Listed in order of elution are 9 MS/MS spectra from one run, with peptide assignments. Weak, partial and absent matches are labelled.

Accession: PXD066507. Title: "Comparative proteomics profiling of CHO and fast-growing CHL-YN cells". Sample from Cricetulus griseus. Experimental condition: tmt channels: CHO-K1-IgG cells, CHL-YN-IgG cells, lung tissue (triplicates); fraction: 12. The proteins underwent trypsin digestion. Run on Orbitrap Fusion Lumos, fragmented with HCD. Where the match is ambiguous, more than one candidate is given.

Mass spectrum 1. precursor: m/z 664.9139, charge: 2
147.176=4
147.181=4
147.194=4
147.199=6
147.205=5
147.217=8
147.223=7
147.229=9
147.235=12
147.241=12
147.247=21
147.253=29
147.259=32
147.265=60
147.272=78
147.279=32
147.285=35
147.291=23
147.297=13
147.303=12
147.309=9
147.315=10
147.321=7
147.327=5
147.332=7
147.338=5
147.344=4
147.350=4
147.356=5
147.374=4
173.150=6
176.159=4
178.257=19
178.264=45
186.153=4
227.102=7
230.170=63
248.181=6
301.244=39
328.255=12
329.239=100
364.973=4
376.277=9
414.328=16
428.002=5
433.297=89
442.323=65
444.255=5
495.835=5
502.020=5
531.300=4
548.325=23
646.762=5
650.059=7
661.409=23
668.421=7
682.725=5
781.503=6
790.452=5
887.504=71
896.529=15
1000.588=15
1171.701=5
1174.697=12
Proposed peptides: none found

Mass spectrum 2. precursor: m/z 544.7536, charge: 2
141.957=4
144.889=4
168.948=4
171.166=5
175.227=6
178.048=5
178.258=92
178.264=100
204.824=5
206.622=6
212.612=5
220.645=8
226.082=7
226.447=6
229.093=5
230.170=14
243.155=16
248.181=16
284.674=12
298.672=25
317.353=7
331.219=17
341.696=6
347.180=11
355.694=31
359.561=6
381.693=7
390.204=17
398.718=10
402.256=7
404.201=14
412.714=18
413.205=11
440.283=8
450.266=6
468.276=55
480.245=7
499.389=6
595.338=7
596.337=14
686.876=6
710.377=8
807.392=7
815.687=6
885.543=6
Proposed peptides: {"(+229.16)-THQNNMD": "50%"}
Peak labels: {"intact tag": 230.170, "b1": 331.219, "b4-17(2+)": 347.180, "b4(2+)": 355.694, "b5-17(2+)": 404.201, "b5(2+)": 412.714, "a2": 440.283, "b2-18": 450.266, "b2": 468.276, "b3": 596.337, "b4": 710.377, "b5-17": 807.392}

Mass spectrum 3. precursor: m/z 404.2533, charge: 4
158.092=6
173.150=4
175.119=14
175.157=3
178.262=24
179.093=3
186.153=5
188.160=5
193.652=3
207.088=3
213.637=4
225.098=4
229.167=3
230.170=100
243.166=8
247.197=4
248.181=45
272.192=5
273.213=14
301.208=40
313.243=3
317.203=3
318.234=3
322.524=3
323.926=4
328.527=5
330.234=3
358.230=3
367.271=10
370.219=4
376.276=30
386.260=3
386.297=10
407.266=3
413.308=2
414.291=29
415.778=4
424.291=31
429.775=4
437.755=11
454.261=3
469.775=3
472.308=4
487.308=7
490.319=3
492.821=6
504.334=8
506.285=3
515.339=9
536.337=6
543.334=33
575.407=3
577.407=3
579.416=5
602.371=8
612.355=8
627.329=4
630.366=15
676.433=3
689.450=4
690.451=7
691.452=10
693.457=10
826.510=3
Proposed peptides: {"(+229.16)-AIESHNK(+229.16)K(+229.16)": "98%"}
Modifications: a TMT 6/10/11-plex tag on the N-terminus, a TMT 6/10/11-plex tag on K7 and a TMT 6/10/11-plex tag on K8; Precursor mass error: -1.8 ppm
Peak labels: {"intact tag": 230.170, "a1": 273.213, "b1": 301.208, "y2(2+)": 367.271, "y1": 376.276, "a2": 386.297, "b2": 414.291, "y3-17(2+)": 415.778, "y3(2+)": 424.291, "y4(2+)": 492.821, "a3": 515.339, "y5(2+)": 536.337, "b3": 543.334, "a4": 602.371, "b4-18": 612.355, "b4": 630.366}

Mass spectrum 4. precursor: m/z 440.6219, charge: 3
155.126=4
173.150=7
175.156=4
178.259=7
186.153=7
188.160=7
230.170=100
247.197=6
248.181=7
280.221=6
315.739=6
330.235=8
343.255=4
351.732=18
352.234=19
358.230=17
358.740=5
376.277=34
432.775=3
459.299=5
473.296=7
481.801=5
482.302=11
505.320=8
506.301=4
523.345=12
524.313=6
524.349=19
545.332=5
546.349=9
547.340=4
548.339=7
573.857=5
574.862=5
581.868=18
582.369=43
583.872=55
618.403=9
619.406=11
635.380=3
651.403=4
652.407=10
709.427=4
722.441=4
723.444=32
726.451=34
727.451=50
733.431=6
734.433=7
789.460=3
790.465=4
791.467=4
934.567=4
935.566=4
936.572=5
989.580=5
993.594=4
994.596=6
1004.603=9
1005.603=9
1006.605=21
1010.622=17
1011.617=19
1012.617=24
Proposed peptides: no confident match

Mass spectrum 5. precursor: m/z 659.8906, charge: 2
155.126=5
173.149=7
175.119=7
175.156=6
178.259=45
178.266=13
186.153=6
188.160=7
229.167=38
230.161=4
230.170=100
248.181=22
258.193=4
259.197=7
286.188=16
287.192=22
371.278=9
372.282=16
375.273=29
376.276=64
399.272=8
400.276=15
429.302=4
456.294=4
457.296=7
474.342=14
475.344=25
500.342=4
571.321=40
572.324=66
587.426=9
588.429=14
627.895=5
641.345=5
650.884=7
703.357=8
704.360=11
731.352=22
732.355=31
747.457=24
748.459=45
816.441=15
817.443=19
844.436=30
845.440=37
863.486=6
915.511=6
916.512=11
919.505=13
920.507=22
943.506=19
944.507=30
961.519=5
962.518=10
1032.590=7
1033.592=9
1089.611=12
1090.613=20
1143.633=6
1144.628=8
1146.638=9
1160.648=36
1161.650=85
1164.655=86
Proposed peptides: {"(+229.16)-GLGSGQDVK(+229.16)": "60%"}
Peak labels: {"intact tag": 230.170, "a1": 259.197, "b1": 287.192, "a2": 372.282, "y1": 376.276, "b2": 400.276, "a3": 429.302, "b3": 457.296, "y2": 475.344, "precursor-18(2+)": 650.884, "a7": 816.441, "b7": 844.436, "a8": 915.511, "y7": 919.505, "b8": 943.506, "y8": 1032.590}
Likely interfering peptide: (+229.16)-GLGDC(+57.02)LVK(+229.16), charge 2, m/z 660.39; its peaks: b4 572.324, y3 588.429, b5 732.355, y4 748.459, b6 845.440, y5 863.486, y6 920.507, b7 944.507, y7 1033.592

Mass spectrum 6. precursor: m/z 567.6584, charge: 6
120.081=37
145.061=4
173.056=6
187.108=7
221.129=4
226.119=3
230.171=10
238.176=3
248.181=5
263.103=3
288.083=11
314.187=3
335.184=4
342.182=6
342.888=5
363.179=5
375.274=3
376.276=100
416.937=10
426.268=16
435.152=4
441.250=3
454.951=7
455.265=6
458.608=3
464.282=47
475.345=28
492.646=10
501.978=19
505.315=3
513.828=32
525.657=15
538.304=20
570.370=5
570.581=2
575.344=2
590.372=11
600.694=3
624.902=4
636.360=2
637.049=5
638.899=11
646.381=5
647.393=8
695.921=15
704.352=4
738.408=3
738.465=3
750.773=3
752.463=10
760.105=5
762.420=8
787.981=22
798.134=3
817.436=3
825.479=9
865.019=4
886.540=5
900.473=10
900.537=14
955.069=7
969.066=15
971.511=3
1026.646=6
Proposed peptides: none found

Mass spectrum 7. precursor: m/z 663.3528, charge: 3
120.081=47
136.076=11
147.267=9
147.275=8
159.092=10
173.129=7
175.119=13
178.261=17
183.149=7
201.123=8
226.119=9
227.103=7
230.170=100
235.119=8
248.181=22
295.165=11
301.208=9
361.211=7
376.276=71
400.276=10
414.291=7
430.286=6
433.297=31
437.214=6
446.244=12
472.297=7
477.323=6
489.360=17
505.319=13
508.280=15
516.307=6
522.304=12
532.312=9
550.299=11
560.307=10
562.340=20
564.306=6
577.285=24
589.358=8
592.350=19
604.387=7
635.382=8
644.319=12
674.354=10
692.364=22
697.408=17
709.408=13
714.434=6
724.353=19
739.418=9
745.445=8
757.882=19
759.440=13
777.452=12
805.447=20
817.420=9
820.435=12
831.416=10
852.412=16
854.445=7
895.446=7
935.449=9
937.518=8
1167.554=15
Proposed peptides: {"(+229.16)-MFPSIISEDFSEK(+229.16)": "99%"}
Modifications: a TMT 6/10/11-plex tag on the N-terminus and a TMT 6/10/11-plex tag on K13; Precursor mass error: -0.6 ppm
Peak labels: {"imm. F": 120.081, "intact tag": 230.170, "b1": 361.211, "y1": 376.276, "y2": 505.319, "b2": 508.280, "y3": 592.350, "b4-18": 674.354, "b4": 692.364, "y4": 739.418, "a5": 777.452, "b5": 805.447, "y5": 854.445}
Likely interfering peptide: (+229.16)-TDMFQTVDLFEGK(+229.16), charge 3, m/z 663.69; its peaks: y2 433.297, b2 446.244, y3 562.340, b3 577.285, y4 709.408, b4 724.353, b5 852.412, y6 937.518, b8 1167.554

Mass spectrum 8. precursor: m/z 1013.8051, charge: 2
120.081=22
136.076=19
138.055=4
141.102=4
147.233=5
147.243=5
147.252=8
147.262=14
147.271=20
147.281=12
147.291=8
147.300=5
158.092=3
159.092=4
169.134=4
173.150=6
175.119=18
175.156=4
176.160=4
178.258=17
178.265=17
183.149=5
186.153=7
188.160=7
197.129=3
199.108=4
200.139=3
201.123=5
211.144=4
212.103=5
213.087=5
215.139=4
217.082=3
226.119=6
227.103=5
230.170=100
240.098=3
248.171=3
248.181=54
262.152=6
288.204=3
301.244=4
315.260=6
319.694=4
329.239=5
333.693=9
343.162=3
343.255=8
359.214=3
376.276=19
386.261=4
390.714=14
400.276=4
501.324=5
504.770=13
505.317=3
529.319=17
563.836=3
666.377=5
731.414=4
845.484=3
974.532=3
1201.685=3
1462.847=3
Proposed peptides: none found

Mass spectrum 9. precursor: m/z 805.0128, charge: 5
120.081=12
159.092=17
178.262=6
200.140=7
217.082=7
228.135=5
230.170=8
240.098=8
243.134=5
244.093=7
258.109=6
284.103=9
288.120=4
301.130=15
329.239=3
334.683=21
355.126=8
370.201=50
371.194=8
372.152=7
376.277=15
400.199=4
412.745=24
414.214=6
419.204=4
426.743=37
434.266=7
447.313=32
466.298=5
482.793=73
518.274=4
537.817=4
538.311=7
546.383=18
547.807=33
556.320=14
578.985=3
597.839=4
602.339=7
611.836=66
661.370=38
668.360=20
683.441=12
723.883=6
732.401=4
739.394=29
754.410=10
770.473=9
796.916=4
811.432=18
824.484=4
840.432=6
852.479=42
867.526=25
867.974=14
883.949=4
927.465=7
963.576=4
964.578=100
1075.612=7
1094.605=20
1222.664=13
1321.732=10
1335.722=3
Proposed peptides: no peptide assigned
Several fragments fit a peptide of similar m/z: (+229.16)-VHSDAILEQVWNIFSEASSSEQDQQPPSHVAK(+229.16), charge 5, m/z 805.21; its peaks: y1 376.277, y2 447.313, b2 466.298, y3 546.383, b4 668.360, y4 683.441, b5 739.394, y5 770.473, b6 852.479, y6 867.526, y7 964.578, b8 1094.605, b9 1222.664, b10 1321.732, y10 1335.722